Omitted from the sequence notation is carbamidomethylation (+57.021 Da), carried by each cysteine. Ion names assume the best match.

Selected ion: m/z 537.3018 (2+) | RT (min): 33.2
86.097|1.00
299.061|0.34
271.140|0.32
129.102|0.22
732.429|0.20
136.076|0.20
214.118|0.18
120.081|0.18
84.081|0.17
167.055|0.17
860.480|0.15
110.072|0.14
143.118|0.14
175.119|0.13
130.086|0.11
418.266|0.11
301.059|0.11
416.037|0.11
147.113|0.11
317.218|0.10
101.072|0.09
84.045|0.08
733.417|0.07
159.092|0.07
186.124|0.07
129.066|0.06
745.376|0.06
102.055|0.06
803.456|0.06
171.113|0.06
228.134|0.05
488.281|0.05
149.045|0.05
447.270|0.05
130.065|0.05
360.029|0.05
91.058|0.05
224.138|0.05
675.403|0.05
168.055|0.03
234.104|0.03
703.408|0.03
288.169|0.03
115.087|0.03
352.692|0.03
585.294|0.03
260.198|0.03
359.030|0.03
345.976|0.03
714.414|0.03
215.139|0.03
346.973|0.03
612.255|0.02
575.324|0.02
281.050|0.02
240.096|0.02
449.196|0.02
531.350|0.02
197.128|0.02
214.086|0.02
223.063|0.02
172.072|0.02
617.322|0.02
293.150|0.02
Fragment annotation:
mz,ion
147.113,y1
260.198,y2
317.218,y3
418.266,y4
531.350,y5
675.403,y7
732.429,y8
803.456,y9
860.480,y10
214.118,b2
271.140,b3
129.102,y1-H2O
130.086,y1-NH3
714.414,y8-H2O
186.124,a2
101.072,internal GA-CO
129.066,internal GA
143.118,internal IG-CO
171.113,internal IG
197.128,internal IT-H2O
215.139,internal IT
84.081,imm. K-NH3
86.097,imm. L/I
Candidate: [Carbamyl]-GIGAGGSITGLK (prob. 0.99)
Modified residues: carbamylation on the N-terminus
Monoisotopic mass: 1072.5877 Da
Error: +1.3 ppm
Protein's organism: Homo sapiens
Observed mass: 1072.589 Da

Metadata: Species: Homo sapiens. Conditions of this sample: material: lung tissue; clinical group: lung squamous cell carcinoma tumor; method: label-free LC-MS/MS, Q Exactive, basic reversed-phase fractionation; fraction: bRPLC fraction 02. Protease for the digest: trypsin. How were the ions fragmented? By HCD.